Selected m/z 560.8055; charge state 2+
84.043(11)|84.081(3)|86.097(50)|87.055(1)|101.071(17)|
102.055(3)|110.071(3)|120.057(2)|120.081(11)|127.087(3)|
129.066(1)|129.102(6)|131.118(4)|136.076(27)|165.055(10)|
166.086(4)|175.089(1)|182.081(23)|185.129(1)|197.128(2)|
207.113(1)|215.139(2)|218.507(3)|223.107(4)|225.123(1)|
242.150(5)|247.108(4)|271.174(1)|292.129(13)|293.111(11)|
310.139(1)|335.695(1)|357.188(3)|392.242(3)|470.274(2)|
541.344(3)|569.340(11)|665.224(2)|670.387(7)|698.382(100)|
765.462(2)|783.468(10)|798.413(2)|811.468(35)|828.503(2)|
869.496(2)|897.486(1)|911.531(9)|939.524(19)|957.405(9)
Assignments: 84.043 imm. E-H2O, 86.097 imm. L/I, 101.071 imm. Q, 102.055 imm. E, 136.076 imm. Y, 182.081 y1+, 242.150 int. IQ, 292.129 y2-H2O+, 293.111 y2-NH3+, 310.139 y2+, 357.188 b3+, 470.274 b4+, 541.344 a5+, 569.340 b5+, 670.387 a6+, 698.382 b6+, 783.468 a7+, 811.468 b7+, 911.531 a8+, 939.524 b8+
Candidate: AERLVEIQY - almost certain
Molecular formula: C50H81N13O16 | Theoretical neutral mass: 1119.5924 Da | Share of listed intensity explained: 79% | Bond coverage: 6 of 8 | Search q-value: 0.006

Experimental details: Sample species: Homo sapiens. Experimental condition: extract: MHC class I immunoprecipitated peptides. These are peptides measured without any protease digest. For these measurements the instrument was orbitrap.